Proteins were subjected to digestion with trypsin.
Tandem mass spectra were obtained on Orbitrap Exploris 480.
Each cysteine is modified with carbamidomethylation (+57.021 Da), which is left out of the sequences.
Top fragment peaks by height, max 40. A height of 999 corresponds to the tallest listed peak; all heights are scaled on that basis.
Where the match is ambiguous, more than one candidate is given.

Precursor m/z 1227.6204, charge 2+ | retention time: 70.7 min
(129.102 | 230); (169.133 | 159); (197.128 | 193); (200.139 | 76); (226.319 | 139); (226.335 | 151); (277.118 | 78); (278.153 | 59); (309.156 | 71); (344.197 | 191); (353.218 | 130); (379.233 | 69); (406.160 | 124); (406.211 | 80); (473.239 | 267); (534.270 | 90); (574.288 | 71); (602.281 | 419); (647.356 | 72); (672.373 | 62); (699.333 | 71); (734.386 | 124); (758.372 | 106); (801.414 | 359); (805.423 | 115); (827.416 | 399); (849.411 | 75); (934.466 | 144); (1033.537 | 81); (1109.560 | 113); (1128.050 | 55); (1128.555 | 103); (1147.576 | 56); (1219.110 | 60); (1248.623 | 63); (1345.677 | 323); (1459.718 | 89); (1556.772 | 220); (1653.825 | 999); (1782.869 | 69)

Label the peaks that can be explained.
| m/z | ion |
|---|---|
| 129.102 | y1-H2O |
| 169.133 | int(PV-CO) |
| 197.128 | int(PV) |
| 200.139 | b2 |
| 277.118 | int(FE) |
| 278.153 | y2 |
| 309.156 | int(PPN) |
| 344.197 | int(PVF) |
| 379.233 | b4-NH3 |
| 406.160 | int(FEE) |
| 406.211 | y3 |
| 473.239 | int(PVFE) |
| 534.270 | y4 |
| 602.281 | int(PVFEE) |
| 647.356 | y5 |
| 672.373 | b6 |
| 699.333 | int(PVFEEP) |
| 734.386 | y6 |
| 801.414 | b7 |
| 805.423 | y7 |
| 827.416 | y15++ |
| 934.466 | y8 |
| 1033.537 | y9 |
| 1109.560 | b10 |
| 1128.050 | y20++ |
| 1128.555 | y20++ iso1 |
| 1147.576 | y10 |
| 1219.110 | parent-NH3++ |
| 1248.623 | y11 |
| 1345.677 | y12 |
| 1459.718 | y13 |
| 1556.772 | y14 |
| 1653.825 | y15 |
| 1782.869 | y16 |

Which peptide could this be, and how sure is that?
AKPVFEEPPNPTNVEASLQQMK
Estimated confidence: 99%